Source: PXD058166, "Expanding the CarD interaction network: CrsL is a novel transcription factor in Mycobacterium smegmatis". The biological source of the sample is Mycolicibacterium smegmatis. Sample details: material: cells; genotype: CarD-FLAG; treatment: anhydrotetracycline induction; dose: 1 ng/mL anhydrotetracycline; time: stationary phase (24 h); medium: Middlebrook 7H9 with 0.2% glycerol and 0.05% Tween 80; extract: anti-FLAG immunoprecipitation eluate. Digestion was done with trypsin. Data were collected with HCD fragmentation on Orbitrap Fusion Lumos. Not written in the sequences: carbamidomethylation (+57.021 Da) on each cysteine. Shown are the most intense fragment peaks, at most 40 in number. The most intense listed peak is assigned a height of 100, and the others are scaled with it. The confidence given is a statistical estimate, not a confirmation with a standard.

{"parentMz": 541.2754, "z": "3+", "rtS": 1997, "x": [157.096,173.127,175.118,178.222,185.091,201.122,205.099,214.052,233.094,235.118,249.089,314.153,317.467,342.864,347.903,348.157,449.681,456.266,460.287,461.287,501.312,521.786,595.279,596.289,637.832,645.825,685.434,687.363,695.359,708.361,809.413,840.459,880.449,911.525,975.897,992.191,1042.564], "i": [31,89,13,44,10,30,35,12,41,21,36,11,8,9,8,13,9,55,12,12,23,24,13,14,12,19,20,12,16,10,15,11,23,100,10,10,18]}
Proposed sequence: TM(+15.99)VTMMPEALTKPR (confidence 0.60); TMVTM(+15.99)MPEALTKPR (confidence 0.35)
Too few site-determining ions to place the modification firmly.
Observed mass: 1620.804 Da
Fragment ions for the leading candidate:
175.118,y1
501.312,y4
685.434,y6
911.525,y8
456.266,y8 2+
1042.564,y9
521.786,y9 2+
637.832,y11 2+
687.363,y12 2+
249.089,b2
348.157,b3
185.091,b2-CH4SO